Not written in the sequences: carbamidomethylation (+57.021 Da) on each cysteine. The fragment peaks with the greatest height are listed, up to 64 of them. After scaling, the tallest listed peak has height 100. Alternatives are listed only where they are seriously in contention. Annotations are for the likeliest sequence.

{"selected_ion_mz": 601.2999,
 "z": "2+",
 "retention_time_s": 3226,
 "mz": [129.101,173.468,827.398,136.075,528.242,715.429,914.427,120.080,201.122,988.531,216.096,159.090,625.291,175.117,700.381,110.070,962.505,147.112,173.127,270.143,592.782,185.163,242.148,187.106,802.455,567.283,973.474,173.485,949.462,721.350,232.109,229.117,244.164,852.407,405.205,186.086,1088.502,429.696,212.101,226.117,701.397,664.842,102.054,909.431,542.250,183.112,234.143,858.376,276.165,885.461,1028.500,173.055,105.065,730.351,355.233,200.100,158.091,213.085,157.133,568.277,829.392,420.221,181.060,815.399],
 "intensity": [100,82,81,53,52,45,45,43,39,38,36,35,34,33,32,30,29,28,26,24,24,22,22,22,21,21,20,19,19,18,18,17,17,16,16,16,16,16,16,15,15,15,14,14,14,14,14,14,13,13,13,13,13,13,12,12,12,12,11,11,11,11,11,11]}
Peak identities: 120.080 = imm. F; 136.075 = imm. Y; 158.091 = y1-NH3; 175.117 = y1; 270.143 = b3-H2O; 420.221 = y4; 567.283 = y5; 592.782 = precursor-NH3(2+); 730.351 = y6; 827.398 = y7; 914.427 = y8
First choice: SSLSPYFTSGR
Estimated confidence: 90%
Also possible: n/a
Modified residues: none | Calculated mass: 1200.5775 Da | Precursor mass error: +6.4 ppm | Bond coverage: 6 of 10 | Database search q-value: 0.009

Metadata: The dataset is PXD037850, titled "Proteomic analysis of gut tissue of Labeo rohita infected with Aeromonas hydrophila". Sample origin: Labeo rohita. Sample details: material: intestine tissue; treatment: vehicle (PBS injection); time: 48 hours post infection. Digestion enzyme: trypsin. Which instrument and fragmentation? Orbitrap Fusion and HCD.